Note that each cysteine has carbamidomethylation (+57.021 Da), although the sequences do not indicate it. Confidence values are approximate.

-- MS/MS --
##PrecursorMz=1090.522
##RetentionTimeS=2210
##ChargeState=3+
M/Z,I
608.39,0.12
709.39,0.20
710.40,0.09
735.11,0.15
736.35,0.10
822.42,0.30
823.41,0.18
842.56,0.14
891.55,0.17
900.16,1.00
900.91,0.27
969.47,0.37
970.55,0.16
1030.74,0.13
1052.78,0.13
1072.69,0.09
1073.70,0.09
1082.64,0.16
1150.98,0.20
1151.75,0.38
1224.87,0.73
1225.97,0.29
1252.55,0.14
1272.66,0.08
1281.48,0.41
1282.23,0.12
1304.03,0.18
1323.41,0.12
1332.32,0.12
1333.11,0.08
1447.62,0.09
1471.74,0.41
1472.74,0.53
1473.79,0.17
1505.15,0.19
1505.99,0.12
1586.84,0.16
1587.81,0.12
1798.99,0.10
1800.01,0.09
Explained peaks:
- y(5), 608.39
- y(6), 709.39
- y(7), 822.42
- y(8), 969.47
- y(12), 1471.74
- y(13), 1586.84
- y(23)++, 1304.03
- b(15)++, 735.11
- b(17)++, 842.56
- b(18), 1798.99
- b(18)++, 900.16
- b(22)++, 1150.98
- b(23)++, 1224.87
- b(24)++, 1281.48
- b(27)++, 1447.62
- b(11) or y(9), 1082.64
- y(6) M+1, 710.40
- y(7) M+1, 823.41
- y(8) M+1, 970.55
- y(13) M+1, 1587.81
- b(18) M+1, 1800.01
Rank 1: N[+0.9840]GAAVLHPHIAGLTDSQDPYELFLTCADSR - 45%; else NGAAVLHPHIAGLTDSQ[+0.9840]DPYELFLTCADSR - 5%; else something else - 50%
The site of the modification is ambiguous.
Precursor neutral mass: 3268.544 Da

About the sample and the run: The sample derives from Mycobacterium tuberculosis variant bovis BCG. Recorded for this sample: strain: BCG; material: membrane vesicles; extract: SDS-PAGE in-gel tryptic digest. Digestion enzyme: trypsin. Analysis was carried out on LTQ Orbitrap Velos Pro. MS2 resolution: low (0.5 m/z tolerance).